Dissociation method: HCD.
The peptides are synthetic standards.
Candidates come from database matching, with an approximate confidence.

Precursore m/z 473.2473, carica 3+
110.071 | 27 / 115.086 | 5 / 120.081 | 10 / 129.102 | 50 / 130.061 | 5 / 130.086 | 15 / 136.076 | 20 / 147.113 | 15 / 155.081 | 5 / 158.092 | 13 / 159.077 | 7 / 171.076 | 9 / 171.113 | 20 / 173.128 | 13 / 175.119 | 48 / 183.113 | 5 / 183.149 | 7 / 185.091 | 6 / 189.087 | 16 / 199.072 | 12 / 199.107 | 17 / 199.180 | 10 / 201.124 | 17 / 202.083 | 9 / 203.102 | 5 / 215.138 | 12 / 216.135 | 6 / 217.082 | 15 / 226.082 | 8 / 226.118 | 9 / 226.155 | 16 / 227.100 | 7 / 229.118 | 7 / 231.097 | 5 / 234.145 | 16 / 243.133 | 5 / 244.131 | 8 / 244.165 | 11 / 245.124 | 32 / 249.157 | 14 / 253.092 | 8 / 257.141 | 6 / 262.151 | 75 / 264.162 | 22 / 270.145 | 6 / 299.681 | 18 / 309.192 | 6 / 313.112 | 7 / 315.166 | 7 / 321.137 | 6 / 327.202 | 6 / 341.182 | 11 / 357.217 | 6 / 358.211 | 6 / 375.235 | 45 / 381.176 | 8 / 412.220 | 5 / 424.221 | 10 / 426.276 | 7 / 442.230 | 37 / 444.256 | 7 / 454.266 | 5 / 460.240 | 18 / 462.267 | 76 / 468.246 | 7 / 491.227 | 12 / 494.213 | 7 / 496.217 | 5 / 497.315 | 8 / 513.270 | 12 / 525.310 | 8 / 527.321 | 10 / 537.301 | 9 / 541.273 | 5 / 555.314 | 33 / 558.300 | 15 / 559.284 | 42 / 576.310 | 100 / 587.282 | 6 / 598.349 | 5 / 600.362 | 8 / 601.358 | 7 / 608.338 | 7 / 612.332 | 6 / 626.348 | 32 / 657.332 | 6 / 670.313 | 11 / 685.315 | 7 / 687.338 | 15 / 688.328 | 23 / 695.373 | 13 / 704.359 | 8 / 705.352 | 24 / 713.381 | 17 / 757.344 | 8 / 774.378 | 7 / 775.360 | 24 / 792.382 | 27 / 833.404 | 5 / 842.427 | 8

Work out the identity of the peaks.
175.12 [y1 +R], 262.15 [y2 +S], 375.24 [y3 +I], 462.27 [y4 +S], 576.31 [y5 +N], 705.35 [y6 +E], 792.38 [y7 +S], 199.11 [b2 +TP], 327.20 [b3 +K], 442.23 [b4 +D], 555.31 [b5 +I], 626.35 [b6 +A], 713.38 [b7 +S], 842.43 [b8 +E], 158.09 [y1-NH3], 245.12 [y2-NH3], 358.21 [y3-NH3], 444.26 [y4-H2O], 558.30 [y5-H2O], 559.28 [y5-NH3], 687.34 [y6-H2O], 688.33 [y6-NH3], 774.38 [y7-H2O], 775.36 [y7-NH3], 309.19 [b3-H2O], 424.22 [b4-H2O], 537.30 [b5-H2O], 608.34 [b6-H2O], 695.37 [b7-H2O], 171.11 [a2], 527.32 [a5], 159.08 [internal AS], 173.13 [internal SI-CO], 183.11 [internal SI-H2O], 189.09 [internal SE-CO], 199.07 [internal SE-H2O], 201.12 [internal SI], 202.08 [internal NS], 216.14 [internal KD-CO], 217.08 [internal SE], 226.16 [internal PK], 229.12 [internal DI], 244.13 [internal KD], 315.17 [internal NSI], 341.18 [internal PKD], 454.27 [internal PKDI], 612.33 [internal PKDIAS]

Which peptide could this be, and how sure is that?
TPKDIASENSISR
P(correct): 99%